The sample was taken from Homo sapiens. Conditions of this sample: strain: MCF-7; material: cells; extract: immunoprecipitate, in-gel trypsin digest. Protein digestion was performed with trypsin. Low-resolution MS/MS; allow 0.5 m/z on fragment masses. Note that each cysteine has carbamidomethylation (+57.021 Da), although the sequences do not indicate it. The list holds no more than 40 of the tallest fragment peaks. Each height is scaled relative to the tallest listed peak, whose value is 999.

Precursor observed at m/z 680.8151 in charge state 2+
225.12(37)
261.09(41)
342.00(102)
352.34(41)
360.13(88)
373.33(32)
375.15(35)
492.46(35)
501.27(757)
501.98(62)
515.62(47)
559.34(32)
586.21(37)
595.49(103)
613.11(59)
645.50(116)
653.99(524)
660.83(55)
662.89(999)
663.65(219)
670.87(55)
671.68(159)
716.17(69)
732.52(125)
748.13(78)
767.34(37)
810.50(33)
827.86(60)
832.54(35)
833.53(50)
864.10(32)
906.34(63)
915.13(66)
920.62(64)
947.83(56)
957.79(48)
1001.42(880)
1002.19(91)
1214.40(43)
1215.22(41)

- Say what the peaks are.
  1001.42 is y10 or b10; 501.27 is y10(2+); 671.68 is precursor-H2O(2+); 732.52 is y7; 645.50 is y6; 595.49 is y12(2+); 342.00 is b3-H2O; 360.13 is b3 or y3; 716.17 is b7; 1214.40 is b12; 261.09 is y2; 1215.22 is b12+i

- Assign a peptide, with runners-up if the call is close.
  1. [Acetyl]-ESTPGDSPSTVNK (confidence 85%)

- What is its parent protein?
  Ubiquitin-associated protein 2 (UBAP2, Q5T6F2), residues 467 to 479.